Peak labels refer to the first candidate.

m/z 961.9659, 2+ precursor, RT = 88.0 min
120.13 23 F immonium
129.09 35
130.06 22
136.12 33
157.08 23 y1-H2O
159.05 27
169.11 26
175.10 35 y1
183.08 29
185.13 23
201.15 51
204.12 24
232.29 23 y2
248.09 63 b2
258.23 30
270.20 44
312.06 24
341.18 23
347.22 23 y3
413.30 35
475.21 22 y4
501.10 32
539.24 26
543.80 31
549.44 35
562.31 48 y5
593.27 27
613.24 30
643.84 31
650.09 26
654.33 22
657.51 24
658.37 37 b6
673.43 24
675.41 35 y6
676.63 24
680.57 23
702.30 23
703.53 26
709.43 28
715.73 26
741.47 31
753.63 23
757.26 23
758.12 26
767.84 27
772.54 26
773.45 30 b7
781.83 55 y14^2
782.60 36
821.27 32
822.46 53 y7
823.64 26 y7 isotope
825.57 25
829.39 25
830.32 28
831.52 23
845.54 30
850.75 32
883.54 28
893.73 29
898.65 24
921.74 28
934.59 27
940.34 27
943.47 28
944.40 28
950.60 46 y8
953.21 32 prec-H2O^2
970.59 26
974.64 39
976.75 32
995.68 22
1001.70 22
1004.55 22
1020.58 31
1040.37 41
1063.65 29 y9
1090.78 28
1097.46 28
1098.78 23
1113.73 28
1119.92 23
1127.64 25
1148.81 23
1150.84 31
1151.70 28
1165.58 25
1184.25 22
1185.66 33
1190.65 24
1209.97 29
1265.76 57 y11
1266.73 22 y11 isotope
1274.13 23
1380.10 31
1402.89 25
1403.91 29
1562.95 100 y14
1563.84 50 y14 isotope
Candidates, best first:
  SC[+57.0215]LPSIDSLQFLSQDGR, very strong
Modified residues: carbamidomethylation on C2
Mass error: -1.6 ppm
Matched intensity: 28%
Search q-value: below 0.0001
Taxon: Toxoplasma gondii

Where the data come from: The sample was sourced from Toxoplasma gondii. Protein digestion was performed with trypsin. MS/MS acquired on Orbitrap Eclipse. Low-resolution MS/MS; allow 0.5 m/z on fragment masses.